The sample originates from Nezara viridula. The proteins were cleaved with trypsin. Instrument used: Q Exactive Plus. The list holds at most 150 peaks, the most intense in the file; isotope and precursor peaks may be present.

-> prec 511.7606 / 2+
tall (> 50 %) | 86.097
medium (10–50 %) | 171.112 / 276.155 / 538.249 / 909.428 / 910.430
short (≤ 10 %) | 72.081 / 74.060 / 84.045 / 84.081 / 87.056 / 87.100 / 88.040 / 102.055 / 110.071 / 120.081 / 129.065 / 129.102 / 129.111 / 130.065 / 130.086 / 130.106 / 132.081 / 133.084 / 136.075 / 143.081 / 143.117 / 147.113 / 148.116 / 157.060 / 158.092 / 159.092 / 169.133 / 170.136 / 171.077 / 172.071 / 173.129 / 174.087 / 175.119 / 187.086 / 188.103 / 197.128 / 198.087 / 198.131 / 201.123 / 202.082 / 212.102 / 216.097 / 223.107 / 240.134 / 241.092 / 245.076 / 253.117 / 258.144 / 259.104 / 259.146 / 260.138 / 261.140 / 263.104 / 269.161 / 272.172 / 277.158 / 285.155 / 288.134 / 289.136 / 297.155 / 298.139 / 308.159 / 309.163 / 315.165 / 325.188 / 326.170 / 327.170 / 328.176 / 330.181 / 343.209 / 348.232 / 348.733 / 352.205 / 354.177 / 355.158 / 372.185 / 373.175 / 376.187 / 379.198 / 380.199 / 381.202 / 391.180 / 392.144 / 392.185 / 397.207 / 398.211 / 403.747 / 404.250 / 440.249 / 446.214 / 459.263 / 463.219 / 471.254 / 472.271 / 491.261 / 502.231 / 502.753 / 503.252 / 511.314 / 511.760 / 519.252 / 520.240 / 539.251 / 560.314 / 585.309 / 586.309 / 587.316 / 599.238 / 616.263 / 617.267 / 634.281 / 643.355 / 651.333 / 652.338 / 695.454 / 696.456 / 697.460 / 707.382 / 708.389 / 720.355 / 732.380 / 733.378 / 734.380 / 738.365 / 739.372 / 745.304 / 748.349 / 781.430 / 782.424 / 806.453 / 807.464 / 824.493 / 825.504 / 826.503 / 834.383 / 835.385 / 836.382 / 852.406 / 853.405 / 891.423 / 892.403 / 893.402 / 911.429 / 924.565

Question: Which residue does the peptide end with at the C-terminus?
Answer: That is lysine (K).

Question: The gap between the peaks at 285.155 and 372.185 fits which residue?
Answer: The observed gap, 87.030, agrees with the residue mass of serine (S), 87.032.

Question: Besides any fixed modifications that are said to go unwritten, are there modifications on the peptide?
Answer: No.

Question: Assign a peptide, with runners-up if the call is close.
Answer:
1. IGNSLFDEK 99%

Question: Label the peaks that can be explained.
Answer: 147.11 = y1+; 276.16 = y2+; 391.18 = y3+; 538.25 = y4+; 651.33 = y5+; 326.17 = y5++; 738.37 = y6+; 852.41 = y7+; 909.43 = y8+; 171.11 = b2+; 285.16 = b3+; 372.19 = b4+; 129.10 = y1-H2O+; 130.09 = y1-NH3+; 258.14 = y2-H2O+; 520.24 = y4-H2O+; 720.36 = y6-H2O+; 835.39 = y7-NH3+; 891.42 = y8-H2O+; 892.40 = y8-NH3+; 446.21 = y8-H2O++; 354.18 = b4-H2O+; 355.16 = b4-NH3+; 143.12 = a2+; 502.75 = precursor-H2O++; 511.76 = precursor++; 172.07 = int. GN; 173.13 = int. SL-CO; 174.09 = int. NS-CO; 201.12 = int. SL; 202.08 = int. NS; 241.09 = int. GNS-H2O; 245.08 = int. DE; 259.10 = int. GNS; 263.10 = int. FD; 297.16 = int. NSL-H2O; 315.17 = int. NSL; 376.19 = int. LFD; 392.14 = int. FDE; 463.22 = int. SLFD; 84.05 = imm(E-H2O); 84.08 = imm(K-NH3); 86.10 = imm(L/I); 87.06 = imm(N); 88.04 = imm(D); 102.06 = imm(E); 120.08 = imm(F); 87.10 = imm(L/I) 13C; 148.12 = y1+ 13C; 259.15 = y2-H2O+ 13C; 277.16 = y2+ 13C; 392.19 = y3+ 13C; 503.25 = precursor-H2O++ 13C; 539.25 = y4+ 13C; 652.34 = y5+ 13C; 739.37 = y6+ 13C; 836.38 = y7-NH3+ 13C; 853.41 = y7+ 13C; 893.40 = y8-NH3+ 13C; 910.43 = y8+ 13C; 911.43 = y8+ 13C2